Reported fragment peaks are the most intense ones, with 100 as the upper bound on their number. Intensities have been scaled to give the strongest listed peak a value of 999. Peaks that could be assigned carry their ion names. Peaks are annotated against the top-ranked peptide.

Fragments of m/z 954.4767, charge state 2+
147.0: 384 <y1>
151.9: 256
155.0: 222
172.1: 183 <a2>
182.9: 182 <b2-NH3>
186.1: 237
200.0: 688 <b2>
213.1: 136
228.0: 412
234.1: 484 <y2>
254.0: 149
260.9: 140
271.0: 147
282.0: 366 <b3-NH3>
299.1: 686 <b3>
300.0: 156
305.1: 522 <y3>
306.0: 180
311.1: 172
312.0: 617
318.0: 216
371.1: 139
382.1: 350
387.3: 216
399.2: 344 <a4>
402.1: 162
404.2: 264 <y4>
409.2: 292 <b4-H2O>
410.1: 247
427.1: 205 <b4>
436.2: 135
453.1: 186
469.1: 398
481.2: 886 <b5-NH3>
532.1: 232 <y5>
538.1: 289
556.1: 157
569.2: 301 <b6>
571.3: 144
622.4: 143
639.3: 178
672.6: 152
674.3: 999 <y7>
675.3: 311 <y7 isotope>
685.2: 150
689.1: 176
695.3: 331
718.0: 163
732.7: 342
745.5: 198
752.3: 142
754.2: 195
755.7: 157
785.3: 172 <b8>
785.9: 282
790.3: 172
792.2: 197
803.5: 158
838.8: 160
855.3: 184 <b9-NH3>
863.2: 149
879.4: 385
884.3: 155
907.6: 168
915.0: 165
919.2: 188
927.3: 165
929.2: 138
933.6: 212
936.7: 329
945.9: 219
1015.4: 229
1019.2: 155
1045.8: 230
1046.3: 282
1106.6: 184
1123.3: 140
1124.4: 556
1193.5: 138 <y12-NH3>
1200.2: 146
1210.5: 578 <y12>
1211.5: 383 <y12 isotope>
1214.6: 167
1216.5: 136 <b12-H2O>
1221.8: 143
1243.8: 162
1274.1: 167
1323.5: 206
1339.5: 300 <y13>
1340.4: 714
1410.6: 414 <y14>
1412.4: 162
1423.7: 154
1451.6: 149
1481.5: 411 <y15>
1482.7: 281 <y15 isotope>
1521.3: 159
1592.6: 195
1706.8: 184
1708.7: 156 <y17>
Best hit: QAVQAAESSFNTAAQVASK
Match confidence: 0.99
Competing matches: -
Modified residues: none
Chemical formula: C80H130N24O30
Cleavages seen: 13 of 18
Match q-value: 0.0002
Protein: Phasin (PHA-granule associated protein) (phaP4, Q0JZM1)
Location: 156-174
Order taken from the database: Q1-A2, S9-T12

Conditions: The sample derives from Cupriavidus necator H16. Sample details: strain: H16 (ATCC 17699); material: cell pellet; medium: defined minimal medium DSM 55 modified. For digestion, trypsin was used. Data were collected on Orbitrap Fusion Lumos. MS2 resolution: low (0.5 m/z tolerance).